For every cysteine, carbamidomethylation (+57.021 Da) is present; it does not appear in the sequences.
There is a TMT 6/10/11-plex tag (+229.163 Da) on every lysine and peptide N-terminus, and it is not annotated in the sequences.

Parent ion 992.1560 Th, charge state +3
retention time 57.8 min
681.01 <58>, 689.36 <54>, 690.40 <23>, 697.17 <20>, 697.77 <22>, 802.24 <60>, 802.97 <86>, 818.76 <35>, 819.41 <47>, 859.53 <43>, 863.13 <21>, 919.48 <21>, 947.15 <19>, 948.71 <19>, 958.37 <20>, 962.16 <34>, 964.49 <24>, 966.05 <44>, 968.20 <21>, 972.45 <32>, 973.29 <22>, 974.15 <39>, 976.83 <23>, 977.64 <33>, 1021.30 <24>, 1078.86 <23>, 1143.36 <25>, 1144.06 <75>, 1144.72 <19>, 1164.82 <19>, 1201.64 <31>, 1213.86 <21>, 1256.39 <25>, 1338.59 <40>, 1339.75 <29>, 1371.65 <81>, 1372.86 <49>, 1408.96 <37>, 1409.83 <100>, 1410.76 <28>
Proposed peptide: AEGSDVANAVLDGADCIMLSGETAK + a sodium ion in place of a proton (+21.982 Da) (site open) - outside chance, 30%
Precursor neutral mass: 2973.446 Da
Fragment ions: b(5) at 689.36, b(5)+i at 690.40, y(13)^2 at 802.24, b(15)^2 at 818.76, b(7) at 859.53, y(16)^2 at 966.05, b(18)^2 at 1021.30, y(20)^2 at 1144.06, b(22)^2 at 1213.86, y(10) at 1338.59, y(10)+i at 1339.75, b(12) at 1371.65

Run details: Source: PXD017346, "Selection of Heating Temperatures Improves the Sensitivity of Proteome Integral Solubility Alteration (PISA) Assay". The sample was taken from Homo sapiens. Sample details: material: cell line lysate. The digest was prepared with trypsin. Instrument and fragmentation method: Orbitrap Fusion, CID. The fragment scans are low resolution (about ±0.5 m/z).